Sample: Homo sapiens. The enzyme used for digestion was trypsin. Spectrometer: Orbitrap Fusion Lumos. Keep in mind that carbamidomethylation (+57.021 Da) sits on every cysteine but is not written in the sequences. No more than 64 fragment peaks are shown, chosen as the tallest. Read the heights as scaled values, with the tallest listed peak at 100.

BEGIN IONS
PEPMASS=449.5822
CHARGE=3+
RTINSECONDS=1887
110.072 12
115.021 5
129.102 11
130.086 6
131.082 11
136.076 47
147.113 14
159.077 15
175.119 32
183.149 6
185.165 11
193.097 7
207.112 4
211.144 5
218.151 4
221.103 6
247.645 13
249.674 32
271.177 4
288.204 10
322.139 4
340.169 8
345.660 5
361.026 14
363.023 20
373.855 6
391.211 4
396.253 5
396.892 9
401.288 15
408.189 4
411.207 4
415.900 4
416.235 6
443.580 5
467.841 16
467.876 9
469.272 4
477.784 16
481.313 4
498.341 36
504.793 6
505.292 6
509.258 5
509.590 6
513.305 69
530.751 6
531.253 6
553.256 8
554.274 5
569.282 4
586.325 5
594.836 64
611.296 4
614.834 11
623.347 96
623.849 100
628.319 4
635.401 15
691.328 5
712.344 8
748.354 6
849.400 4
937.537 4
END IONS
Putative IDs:
* TGYAYRHPLIR, 0.99
Modified residues: none
Monoisotopic mass: 1345.7255 Da
Precursor error: -0.5 ppm
Explained intensity: 75%
Backbone bonds with an ion: 10 of 10
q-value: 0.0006
Protein's organism: Homo sapiens
Neutral mass: 1345.725 Da
Residues the ladder does not order: none
Interpreted peaks:
- 110.072: H immonium
- 131.082: a2
- 136.076: Y immonium
- 159.077: b2
- 175.119: y1
- 183.149: int PL-28
- 211.144: int PL
- 249.674: y4^2+
- 271.177: y2-17
- 288.204: y2
- 322.139: b3
- 391.211: int AYR
- 396.253: y6^2+
- 396.892: y9^3+
- 401.288: y3
- 415.900: y10^3+
- 443.580: prec-18^3+
- 469.272: y7-17^2+
- 477.784: y7^2+
- 481.313: y4-17
- 498.341: y4
- 504.793: y8-17^2+
- 505.292: y8-17^2+ 13C
- 513.305: y8^2+
- 554.274: int YAYR
- 586.325: y9-17^2+
- 594.836: y9^2+
- 614.834: y10-17^2+
- 623.347: y10^2+
- 623.849: y10^2+ 13C
- 635.401: y5
- 712.344: b6
- 849.400: b7
- 937.537: y7-17